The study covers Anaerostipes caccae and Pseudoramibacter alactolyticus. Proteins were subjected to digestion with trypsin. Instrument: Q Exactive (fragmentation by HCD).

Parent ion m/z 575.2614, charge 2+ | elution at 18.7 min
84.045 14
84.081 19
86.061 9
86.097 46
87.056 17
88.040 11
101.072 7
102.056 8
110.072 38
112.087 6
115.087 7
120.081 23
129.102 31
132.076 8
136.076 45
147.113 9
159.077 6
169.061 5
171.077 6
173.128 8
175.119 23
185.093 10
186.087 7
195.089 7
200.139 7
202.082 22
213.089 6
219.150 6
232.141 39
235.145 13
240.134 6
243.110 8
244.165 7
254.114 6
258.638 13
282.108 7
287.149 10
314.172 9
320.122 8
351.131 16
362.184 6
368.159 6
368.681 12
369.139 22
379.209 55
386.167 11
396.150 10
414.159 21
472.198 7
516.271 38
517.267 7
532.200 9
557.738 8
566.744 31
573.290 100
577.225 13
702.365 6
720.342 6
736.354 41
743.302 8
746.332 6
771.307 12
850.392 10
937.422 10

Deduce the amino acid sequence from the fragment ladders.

From precursor m/z 575.2614 and charge 2+, the neutral mass comes to 1148.508 Da.

Take water plus a proton (19.018) as the start and read the y series from the C-terminus:
y1 175.119: +156.101 = R
y2 232.141: +57.022 = G
y3 379.209: +147.068 = F
y4 516.271: +137.062 = H
y5 573.290: +57.019 = G
y6 736.354: +163.064 = Y
y7 850.392: +114.038 = N
y8 937.422: +87.030 = S
Last y ion to MH+: 212.09 = perhaps D + P (order unknown)

b series, read from the N-terminus, starting from a proton (1.007):
b2 213.089: +212.082 = perhaps D + P (order unknown)
b4 414.159: +201.070 = perhaps N + S (order unknown)
b5 577.225: +163.066 = Y
b7 771.307: +194.082 = perhaps G + H (order unknown)
Difference between MH+ less water and the last b ion: 360.20 = residues not identified by this step

Combined: <212.082>SNYGHFGR. These steps give only the mass of each gap.

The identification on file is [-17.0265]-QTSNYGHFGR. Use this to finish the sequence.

Gap 212.082 -> [-17.0265]-QT (212.080)
Whole peptide: calculated 1148.500 Da, measured 1148.508.

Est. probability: 99%
Assignments: 84.045 a1, 87.056 imm N, 101.072 imm Q, 110.072 imm H, 112.087 imm R-17, 120.081 imm F, 136.076 imm Y, 175.119 y1, 185.093 a2, 195.089 int GH, 202.082 int SN, 213.089 b2, 232.141 y2, 282.108 b3-18, 287.149 y5^2+, 362.184 y3-17, 368.681 y6^2+, 379.209 y3, 386.167 a4, 396.150 b4-18, 414.159 b4, 472.198 int NYGH, 516.271 y4, 566.744 p-17^2+, 573.290 y5, 577.225 b5, 736.354 y6, 771.307 b7, 850.392 y7, 937.422 y8